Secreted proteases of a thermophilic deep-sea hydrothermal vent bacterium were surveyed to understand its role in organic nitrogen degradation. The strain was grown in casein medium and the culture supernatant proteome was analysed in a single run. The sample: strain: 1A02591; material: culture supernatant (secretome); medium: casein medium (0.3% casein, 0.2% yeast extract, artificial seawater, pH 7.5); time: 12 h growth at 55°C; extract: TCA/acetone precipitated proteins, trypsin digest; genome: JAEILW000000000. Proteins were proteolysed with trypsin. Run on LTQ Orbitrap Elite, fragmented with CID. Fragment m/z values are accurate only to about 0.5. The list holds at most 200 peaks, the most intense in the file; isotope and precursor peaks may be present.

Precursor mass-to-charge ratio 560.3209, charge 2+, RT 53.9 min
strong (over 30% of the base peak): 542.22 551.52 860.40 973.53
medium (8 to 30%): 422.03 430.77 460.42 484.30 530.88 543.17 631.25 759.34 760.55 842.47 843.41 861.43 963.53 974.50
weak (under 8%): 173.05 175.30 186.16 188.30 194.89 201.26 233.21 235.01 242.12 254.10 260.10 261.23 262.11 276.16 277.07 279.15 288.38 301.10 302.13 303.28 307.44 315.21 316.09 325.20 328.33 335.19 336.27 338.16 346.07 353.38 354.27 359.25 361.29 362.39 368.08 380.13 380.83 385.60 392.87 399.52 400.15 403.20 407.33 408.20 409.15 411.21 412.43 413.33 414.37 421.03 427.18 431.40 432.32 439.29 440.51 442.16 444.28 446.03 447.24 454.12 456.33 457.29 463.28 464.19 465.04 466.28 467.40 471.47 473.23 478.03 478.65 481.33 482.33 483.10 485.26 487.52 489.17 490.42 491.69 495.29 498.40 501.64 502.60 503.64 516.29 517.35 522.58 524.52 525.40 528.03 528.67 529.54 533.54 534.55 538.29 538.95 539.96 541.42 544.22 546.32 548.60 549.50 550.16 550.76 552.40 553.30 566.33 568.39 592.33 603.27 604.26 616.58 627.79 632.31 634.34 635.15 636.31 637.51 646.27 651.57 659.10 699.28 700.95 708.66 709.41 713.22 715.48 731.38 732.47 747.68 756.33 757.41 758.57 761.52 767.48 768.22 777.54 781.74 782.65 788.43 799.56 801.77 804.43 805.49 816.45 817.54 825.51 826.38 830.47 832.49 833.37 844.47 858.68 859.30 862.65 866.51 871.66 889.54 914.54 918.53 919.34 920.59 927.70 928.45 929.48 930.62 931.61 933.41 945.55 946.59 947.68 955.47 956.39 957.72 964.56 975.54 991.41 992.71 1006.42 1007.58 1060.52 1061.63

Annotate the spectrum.
ion	m/z
y2-H2O+	242.12
b2+	254.10
y2+	260.10
y3+	361.29
y3+ iso1	362.39
b7++	430.77
b4+	484.30
b4+ iso1	485.26
y4+	489.17
precursor-H2O++	551.52
b5+	631.25
b5+ iso1	632.31
y5+	636.31
y5+ iso1	637.51
a6+	731.38
b6+	759.34
b7-H2O+	842.47
b7+	860.40
b7+ iso1	861.43
b8-H2O+	955.47
b8-NH3+	956.39
y8+	963.53
y8+ iso1	964.56
b8+	973.53
b8+ iso1	974.50

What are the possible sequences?
* RPVMFQTLK, probability 99%

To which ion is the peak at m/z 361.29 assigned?
m/z 361.29 is identified as y3+, representing the last 3 residues (TLK), charge 1+.

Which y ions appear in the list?
y2, y3, y4, y5 and y8.